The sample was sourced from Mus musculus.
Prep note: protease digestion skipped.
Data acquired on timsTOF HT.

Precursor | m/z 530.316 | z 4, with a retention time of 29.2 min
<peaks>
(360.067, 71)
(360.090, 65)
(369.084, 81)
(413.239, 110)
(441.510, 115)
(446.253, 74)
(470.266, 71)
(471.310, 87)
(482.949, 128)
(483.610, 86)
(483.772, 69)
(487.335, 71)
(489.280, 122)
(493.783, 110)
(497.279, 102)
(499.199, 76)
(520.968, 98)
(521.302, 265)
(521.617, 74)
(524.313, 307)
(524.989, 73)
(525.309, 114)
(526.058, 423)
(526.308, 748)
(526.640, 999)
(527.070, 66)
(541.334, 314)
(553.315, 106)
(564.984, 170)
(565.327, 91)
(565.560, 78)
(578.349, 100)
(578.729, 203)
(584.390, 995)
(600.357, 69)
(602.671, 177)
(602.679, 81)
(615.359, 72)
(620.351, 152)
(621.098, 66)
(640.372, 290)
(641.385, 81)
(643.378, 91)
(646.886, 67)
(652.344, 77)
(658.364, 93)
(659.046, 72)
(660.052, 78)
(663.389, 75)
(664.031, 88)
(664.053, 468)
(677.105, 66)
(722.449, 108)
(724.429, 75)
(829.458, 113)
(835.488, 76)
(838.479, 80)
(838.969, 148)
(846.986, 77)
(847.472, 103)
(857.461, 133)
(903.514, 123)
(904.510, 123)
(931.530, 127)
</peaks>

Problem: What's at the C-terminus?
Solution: The residue is leucine or isoleucine (L/I).

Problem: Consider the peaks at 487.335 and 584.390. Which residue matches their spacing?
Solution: The spacing comes out at 97.055. That corresponds to proline (P), residue mass 97.053.

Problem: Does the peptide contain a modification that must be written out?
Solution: Modifications to report: none.

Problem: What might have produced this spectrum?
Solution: KALLDMRTLLQNHPRAKL (confidence 0.99)

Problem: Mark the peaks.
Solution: 413.239: internal ALLD; 487.335: y4; 524.313: b5-NH3; 526.058: prec-NH3 4+; 526.308: prec-NH3 4+ iso1; 526.640: y13 3+; 541.334: b5; 564.984: y14 3+; 578.349: b10 2+; 584.390: y5; 602.679: y15 3+; 620.351: b16 3+; 640.372: y16 3+; 664.053: y17 3+; 835.488: y7; 903.514: y15 2+

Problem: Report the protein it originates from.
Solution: Carnitine O-acetyltransferase (Crat, P47934), residues 609 to 626.